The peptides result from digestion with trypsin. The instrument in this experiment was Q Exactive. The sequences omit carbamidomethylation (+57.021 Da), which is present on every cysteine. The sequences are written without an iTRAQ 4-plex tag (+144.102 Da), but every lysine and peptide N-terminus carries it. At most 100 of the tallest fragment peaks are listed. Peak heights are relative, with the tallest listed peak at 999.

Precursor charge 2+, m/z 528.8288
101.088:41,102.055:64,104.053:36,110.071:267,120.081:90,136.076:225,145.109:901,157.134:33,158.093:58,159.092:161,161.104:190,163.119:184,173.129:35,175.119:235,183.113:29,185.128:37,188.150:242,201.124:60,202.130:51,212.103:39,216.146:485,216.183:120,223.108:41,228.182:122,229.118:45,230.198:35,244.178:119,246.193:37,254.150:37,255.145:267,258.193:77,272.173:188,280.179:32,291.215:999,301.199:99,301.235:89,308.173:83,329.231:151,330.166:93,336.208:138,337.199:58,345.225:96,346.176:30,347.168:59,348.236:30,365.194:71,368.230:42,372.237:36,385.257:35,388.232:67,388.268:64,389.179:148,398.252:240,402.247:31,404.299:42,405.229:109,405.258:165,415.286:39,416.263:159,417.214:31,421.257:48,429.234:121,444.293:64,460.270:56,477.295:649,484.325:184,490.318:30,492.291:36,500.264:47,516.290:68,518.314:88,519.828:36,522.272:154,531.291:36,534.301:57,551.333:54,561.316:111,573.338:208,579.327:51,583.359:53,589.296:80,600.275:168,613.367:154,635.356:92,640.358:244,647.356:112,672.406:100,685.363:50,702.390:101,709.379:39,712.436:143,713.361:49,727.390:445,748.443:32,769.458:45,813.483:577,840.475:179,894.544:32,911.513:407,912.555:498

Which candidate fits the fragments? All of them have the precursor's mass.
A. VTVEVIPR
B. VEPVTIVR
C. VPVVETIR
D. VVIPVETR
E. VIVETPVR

VTVEVIPR (A).

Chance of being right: 0.99
Marked peaks: 102.055: Imm-E | 145.109: intact tag | 158.093: y1-NH3 | 175.119: y1 | 216.183: a1 | 244.178: b1 | 255.145: y2-NH3 | 272.173: y2 | 345.225: b2 | 368.230: y3-NH3 | 385.257: y3 | 444.293: b3 | 484.325: y4 | 519.828: precursor-H2O 2+ | 573.338: b4 | 613.367: y5 | 672.406: b5 | 712.436: y6 | 813.483: y7